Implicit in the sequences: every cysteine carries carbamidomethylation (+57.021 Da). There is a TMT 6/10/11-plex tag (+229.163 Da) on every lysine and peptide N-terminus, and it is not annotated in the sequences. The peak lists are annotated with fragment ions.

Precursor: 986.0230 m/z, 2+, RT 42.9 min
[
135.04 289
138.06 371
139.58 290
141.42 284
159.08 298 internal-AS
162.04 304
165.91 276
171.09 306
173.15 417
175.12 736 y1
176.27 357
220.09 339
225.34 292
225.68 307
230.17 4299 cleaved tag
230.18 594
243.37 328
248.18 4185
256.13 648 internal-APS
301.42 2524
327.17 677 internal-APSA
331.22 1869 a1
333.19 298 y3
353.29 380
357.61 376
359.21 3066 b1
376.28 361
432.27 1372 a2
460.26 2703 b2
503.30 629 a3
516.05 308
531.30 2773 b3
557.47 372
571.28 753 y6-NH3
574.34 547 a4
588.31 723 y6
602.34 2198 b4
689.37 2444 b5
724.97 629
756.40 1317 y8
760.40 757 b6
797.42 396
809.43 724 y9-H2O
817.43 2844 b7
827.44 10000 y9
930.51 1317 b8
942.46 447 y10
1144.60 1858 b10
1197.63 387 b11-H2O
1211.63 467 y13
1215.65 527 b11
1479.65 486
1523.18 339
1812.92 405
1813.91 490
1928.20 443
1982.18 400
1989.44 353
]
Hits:
* Q(deam)TAASAGLVDAPAPSAASR	almost certain, 99%
Elemental formula: C80[13C]4H140N23[15N]O30 | Theoretical neutral mass: 1970.0272 Da | Precursor error: +2.2 ppm | Matched intensity: 73% | Backbone bonds with an ion: 14 of 18 | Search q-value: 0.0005 | From protein: Synapsin-2 (Syn2, Q64332) | Stretches of unproven order: P12-A13, P14-A16, A17-S18

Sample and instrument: Biological source: Mus musculus. Conditions of this sample: run type: fraction series; material: hippocampus; time: 12 months of age; extract: RIPA-insoluble fraction (8 M urea, 2% SDS); tmt mix: wild type and N40K transgenic; fraction: 25. Digestion of the proteins employed trypsin. Precursors were fragmented using HCD; instrument: Q Exactive HF.